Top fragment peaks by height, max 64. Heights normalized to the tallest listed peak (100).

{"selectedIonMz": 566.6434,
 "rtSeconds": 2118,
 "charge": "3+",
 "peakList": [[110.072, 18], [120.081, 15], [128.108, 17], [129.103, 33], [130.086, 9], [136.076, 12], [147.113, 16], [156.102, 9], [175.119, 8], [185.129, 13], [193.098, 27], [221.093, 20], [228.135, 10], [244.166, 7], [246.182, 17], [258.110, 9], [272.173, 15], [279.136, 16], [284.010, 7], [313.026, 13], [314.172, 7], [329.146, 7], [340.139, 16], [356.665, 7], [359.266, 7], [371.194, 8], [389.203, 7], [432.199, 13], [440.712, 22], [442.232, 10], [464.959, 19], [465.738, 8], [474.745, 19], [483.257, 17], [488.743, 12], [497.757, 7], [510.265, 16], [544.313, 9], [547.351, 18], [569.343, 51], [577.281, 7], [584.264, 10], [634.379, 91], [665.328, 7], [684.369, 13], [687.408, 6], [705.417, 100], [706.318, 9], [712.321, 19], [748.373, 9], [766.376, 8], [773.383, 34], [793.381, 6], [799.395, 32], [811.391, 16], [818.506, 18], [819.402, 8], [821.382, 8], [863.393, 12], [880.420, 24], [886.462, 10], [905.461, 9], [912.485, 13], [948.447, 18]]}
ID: (+42.01)-LKHEDTNLASSTIVK
Posterior probability: 98%
Calculated mass: 1696.8996 Da
Error: +5.2 ppm
Bonds covered: 10 of 14
Species: Homo sapiens
Precursor neutral mass: 1696.908 Da
Peak annotations: 147.113 = y1 | 246.182 = y2 | 359.266 = y3 | 547.351 = y5 | 634.379 = y6 | 705.417 = y7 | 818.506 = y8 | 156.102 = b1 | 665.328 = b5 | 766.376 = b6 | 880.420 = b7 | 440.712 = b7²⁺ | 129.103 = y1-H2O | 130.086 = y1-NH3 | 687.408 = y7-H2O | 863.393 = b7-NH3 | 432.199 = b7-NH3²⁺ | 488.743 = b8-NH3²⁺ | 128.108 = a1 | 185.129 = LA internal | 228.135 = NL internal | 389.203 = SSTI internal | 110.072 = imm(H)

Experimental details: Species sampled: Homo sapiens. Protein cleavage by trypsin. Fragmentation | HCD.